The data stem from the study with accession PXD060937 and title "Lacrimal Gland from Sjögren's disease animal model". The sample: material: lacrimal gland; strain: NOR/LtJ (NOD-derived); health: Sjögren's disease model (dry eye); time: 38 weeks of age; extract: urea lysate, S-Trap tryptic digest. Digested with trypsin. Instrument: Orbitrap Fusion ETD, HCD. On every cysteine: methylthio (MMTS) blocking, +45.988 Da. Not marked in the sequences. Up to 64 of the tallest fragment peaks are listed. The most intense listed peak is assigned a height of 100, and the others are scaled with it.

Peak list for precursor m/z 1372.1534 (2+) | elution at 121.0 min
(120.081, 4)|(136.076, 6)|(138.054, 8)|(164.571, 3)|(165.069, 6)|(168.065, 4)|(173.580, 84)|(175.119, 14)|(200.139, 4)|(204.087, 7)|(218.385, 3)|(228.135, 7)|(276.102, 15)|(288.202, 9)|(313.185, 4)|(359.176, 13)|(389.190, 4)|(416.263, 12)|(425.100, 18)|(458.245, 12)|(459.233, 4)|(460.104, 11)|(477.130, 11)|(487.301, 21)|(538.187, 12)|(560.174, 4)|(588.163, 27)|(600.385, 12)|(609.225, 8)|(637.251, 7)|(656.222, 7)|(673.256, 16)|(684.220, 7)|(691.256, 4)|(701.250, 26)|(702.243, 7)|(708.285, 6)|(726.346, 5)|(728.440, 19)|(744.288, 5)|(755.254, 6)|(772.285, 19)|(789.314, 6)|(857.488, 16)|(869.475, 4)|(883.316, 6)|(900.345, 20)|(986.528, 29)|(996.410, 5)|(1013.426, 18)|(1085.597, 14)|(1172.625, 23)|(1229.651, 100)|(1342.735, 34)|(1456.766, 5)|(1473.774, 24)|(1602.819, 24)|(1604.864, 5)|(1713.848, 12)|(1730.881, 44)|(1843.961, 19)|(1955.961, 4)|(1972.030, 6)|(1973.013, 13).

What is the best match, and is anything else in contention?
#1 YCM(ox)QLAQIQEMIGSVEEQLAQLR - almost certain

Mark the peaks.
imm. Y = 136.076; y1 = 175.119; internal M(ox)Q = 276.102; y2 = 288.202; internal QLA = 313.185; y3 = 416.263; internal CM(ox)Q = 425.100; b3 = 460.104; y4 = 487.301; internal CM(ox)QL = 538.187; b4 = 588.163; y5 = 600.385; b5-CH4SO = 637.251; a5 = 673.256; b5-NH3 = 684.220; b5 = 701.250; b6-CH4SO = 708.285; y6 = 728.440; a6 = 744.288; b6-NH3 = 755.254; b6 = 772.285; y7 = 857.488; b7-NH3 = 883.316; b7 = 900.345; y8 = 986.528; b8-NH3 = 996.410; b8 = 1013.426; y9 = 1085.597; y10 = 1172.625; y11 = 1229.651; y12 = 1342.735; y13 = 1473.774; y14 = 1602.819; y15-NH3 = 1713.848; y15 = 1730.881; y16 = 1843.961; y17 = 1972.030